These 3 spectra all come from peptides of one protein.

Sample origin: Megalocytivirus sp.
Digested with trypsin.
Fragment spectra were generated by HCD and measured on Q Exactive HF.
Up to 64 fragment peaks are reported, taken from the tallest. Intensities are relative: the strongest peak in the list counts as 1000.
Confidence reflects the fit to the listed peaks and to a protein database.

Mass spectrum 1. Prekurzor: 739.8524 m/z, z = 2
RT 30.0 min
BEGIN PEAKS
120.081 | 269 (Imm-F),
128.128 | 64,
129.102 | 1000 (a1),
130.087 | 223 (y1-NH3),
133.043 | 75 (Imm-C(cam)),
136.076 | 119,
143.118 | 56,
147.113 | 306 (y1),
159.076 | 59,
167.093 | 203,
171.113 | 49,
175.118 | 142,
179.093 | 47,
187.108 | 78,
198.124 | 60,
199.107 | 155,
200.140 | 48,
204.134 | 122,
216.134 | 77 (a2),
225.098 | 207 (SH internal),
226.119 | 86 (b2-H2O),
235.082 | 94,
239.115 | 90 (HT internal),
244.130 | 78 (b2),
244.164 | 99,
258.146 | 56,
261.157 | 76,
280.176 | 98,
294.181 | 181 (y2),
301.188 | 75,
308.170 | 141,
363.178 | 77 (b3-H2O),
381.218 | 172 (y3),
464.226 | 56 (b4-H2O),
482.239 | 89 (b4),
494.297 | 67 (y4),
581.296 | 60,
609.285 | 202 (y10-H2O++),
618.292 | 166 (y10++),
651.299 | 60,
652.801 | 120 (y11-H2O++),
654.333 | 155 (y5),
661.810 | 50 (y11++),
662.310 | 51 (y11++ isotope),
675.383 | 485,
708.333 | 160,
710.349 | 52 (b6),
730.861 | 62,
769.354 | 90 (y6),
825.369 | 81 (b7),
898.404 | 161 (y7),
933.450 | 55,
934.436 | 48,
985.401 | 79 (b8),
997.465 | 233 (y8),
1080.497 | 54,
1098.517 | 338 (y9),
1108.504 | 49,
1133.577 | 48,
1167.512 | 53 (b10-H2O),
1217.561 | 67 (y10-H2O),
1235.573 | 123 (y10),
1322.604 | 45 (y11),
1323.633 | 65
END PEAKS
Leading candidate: (+57.02)-VSHTVEDC(+57.02)LSFK - fairly high, 90%

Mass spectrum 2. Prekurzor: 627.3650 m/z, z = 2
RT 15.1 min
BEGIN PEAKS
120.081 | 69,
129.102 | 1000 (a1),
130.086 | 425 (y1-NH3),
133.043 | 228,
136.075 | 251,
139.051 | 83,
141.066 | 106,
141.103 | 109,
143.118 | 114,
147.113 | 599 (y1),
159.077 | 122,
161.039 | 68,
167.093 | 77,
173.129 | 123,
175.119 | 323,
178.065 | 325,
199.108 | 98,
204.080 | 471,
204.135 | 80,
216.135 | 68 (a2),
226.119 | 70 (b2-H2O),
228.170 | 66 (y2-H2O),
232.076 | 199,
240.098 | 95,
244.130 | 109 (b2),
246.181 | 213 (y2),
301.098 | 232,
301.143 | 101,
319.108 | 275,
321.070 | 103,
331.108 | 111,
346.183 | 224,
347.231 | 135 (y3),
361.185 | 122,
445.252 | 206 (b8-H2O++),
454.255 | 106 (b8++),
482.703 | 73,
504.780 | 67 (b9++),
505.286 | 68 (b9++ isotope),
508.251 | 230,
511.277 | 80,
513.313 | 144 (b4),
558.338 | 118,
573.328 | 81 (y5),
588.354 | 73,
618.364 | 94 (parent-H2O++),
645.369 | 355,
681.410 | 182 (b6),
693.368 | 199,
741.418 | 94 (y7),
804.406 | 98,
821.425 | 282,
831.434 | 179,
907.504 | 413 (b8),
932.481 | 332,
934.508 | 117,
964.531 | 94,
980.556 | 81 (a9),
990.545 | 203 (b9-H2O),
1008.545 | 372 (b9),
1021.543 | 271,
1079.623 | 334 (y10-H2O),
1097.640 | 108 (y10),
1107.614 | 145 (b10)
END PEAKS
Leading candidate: (+57.02)-VSIRPAPETVK - fairly high, 85%

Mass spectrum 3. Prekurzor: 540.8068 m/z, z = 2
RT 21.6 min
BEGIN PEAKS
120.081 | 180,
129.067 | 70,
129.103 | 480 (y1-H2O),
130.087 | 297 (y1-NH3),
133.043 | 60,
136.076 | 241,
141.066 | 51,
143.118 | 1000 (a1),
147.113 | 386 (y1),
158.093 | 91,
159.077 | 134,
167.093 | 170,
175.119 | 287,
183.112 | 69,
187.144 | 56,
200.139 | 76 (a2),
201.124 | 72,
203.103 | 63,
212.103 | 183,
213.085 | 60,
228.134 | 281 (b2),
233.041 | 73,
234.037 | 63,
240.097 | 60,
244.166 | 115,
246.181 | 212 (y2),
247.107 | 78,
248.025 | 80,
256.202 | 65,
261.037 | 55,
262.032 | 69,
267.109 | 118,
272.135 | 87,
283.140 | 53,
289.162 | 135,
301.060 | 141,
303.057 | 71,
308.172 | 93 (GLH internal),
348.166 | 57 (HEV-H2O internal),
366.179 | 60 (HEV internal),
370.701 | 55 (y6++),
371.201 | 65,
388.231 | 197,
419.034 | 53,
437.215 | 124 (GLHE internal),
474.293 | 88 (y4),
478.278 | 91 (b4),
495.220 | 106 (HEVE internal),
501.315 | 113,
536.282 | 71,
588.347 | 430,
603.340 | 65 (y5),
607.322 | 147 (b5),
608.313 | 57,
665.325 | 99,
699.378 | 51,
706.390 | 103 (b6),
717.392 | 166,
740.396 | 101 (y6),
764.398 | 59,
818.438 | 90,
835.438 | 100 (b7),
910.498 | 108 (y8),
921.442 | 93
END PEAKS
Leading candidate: (+57.02)-IGLHEVEVK - fairly high, 90%

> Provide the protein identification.
Complement C3 (C3, Q2UVX4, Bos taurus).